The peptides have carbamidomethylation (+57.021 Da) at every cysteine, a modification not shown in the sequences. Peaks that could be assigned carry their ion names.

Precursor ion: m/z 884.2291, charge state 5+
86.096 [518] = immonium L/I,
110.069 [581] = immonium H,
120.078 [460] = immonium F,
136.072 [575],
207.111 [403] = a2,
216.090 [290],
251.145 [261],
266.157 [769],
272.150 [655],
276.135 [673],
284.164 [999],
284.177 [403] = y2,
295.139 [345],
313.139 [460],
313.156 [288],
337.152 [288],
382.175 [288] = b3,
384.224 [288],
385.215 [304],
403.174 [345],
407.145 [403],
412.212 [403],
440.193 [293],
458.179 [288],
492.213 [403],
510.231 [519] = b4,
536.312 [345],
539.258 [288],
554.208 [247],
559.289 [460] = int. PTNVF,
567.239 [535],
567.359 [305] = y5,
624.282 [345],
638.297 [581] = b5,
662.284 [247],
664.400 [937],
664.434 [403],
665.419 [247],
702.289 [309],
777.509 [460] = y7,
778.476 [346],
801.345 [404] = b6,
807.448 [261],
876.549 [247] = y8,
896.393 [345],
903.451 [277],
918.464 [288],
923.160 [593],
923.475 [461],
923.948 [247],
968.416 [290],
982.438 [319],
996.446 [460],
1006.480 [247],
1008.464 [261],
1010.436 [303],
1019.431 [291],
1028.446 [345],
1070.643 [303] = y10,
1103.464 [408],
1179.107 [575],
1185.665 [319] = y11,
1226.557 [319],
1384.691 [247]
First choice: AYFQQYGCTFTAVIPTNVFGPHDNFNIEDGHVLPGLIHK
Confidence: highly likely
Also possible: nothing close
Mods: only the fixed ones; Formula: C204H294N52O57S; Share of listed intensity explained: 25%; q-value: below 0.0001; Source protein: GDP-L-fucose synthase (GFUS, Q13630); Precursor neutral mass: 4416.109 Da

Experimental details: Sample source (organism): Homo sapiens. Enzyme: trypsin. Instrument of acquisition: TripleTOF 5600.